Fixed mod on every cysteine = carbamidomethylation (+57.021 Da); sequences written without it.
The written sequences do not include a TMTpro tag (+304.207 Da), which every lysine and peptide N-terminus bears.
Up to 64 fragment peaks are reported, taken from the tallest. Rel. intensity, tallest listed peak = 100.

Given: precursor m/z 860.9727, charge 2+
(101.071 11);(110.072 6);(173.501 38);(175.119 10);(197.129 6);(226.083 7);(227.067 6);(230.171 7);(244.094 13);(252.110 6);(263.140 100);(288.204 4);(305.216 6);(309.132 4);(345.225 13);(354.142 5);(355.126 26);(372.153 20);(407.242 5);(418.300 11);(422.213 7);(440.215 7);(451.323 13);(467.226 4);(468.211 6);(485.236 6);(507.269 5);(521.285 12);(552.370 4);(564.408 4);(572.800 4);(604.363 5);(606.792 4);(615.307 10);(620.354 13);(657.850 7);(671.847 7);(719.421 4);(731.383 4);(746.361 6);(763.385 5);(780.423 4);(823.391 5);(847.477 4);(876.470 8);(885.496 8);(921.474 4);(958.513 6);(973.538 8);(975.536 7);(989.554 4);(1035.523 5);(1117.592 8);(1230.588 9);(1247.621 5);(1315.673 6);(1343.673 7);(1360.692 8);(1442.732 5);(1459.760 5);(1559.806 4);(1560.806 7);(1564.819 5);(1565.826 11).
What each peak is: 101.07 -> Q immonium, 175.12 -> y1, 288.20 -> y2, 305.22 -> whole tag, 345.23 -> y3, 418.30 -> b1, 604.36 -> b3, 1117.59 -> y10
Candidate: IAN[+0.9840]LQTDLSDGLR [55%]
Measured neutral mass: 1719.931 Da

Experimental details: The sample derives from Mus musculus. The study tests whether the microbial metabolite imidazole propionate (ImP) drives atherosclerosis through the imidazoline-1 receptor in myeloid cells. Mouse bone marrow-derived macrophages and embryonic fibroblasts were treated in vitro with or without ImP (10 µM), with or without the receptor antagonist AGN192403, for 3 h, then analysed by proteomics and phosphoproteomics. Peptides were produced with trypsin as the protease. Fragment spectra were generated by HCD and measured on Orbitrap Fusion.